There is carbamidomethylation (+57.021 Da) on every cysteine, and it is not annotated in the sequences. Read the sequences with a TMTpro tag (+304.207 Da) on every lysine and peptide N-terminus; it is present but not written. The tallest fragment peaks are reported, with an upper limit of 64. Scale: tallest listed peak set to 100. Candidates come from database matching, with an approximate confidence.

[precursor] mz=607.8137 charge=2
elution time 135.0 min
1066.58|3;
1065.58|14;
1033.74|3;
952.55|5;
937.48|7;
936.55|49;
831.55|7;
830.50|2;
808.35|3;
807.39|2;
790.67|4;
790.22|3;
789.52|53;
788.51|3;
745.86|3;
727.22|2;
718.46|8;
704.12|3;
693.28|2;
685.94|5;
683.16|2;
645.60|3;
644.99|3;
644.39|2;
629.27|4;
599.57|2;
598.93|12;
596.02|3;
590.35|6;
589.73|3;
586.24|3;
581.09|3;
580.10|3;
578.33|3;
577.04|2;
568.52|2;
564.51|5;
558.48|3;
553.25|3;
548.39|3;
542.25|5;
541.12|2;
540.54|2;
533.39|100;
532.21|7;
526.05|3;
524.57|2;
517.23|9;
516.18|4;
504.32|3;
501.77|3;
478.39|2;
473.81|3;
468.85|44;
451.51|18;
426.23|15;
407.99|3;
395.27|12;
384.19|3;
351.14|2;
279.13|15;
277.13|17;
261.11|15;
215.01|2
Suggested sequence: LNWAFEM
Est. probability: 98%
Modifications: only the fixed ones
Chemical formula: C51[13C]7H84N10[15N]2O14S
Theoretical neutral mass: 1213.6126 Da
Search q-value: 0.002
Organism: Mus musculus
Specificity: one end was not made by the enzyme
Fragment matches:
1066.58|3 (b_6 13C);
1065.58|14 (b_6);
1033.74|3 (unknown);
952.55|5 (unknown);
937.48|7 (b_5 13C);
936.55|49 (b_5);
831.55|7 (unknown);
830.50|2 (unknown);
808.35|3 (unknown);
807.39|2 (unknown);
790.67|4 (unknown);
790.22|3 (unknown);
789.52|53 (b_4);
788.51|3 (unknown);
745.86|3 (unknown);
727.22|2 (unknown);
718.46|8 (b_3);
704.12|3 (unknown);
693.28|2 (unknown);
685.94|5 (unknown);
683.16|2 (unknown);
645.60|3 (unknown);
644.99|3 (unknown);
644.39|2 (unknown);
629.27|4 (unknown);
599.57|2 (unknown);
598.93|12 (prec-H2O 2+);
596.02|3 (unknown);
590.35|6 (unknown);
589.73|3 (unknown);
586.24|3 (unknown);
581.09|3 (unknown);
580.10|3 (unknown);
578.33|3 (unknown);
577.04|2 (unknown);
568.52|2 (unknown);
564.51|5 (unknown);
558.48|3 (unknown);
553.25|3 (unknown);
548.39|3 (unknown);
542.25|5 (unknown);
541.12|2 (unknown);
540.54|2 (unknown);
533.39|100 (unknown);
532.21|7 (unknown);
526.05|3 (unknown);
524.57|2 (unknown);
517.23|9 (unknown);
516.18|4 (unknown);
504.32|3 (a_2);
501.77|3 (unknown);
478.39|2 (unknown);
473.81|3 (unknown);
468.85|44 (unknown);
451.51|18 (unknown);
426.23|15 (y_3);
407.99|3 (unknown);
395.27|12 (unknown);
384.19|3 (unknown);
351.14|2 (unknown);
279.13|15 (y_2);
277.13|17 (unknown);
261.11|15 (y_2-H2O);
215.01|2 (unknown)

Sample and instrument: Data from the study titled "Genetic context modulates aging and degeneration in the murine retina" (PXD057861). Species of origin: Mus musculus. The sample: material: retina; mixed conditions: nine mouse strains at 4, 12 and 18 months, both sexes, plus pooled carrier channel. Protease used: trypsin. Fragmentation: CID; instrument: Orbitrap Eclipse. Fragment masses are of low resolution, good to about 0.5 m/z.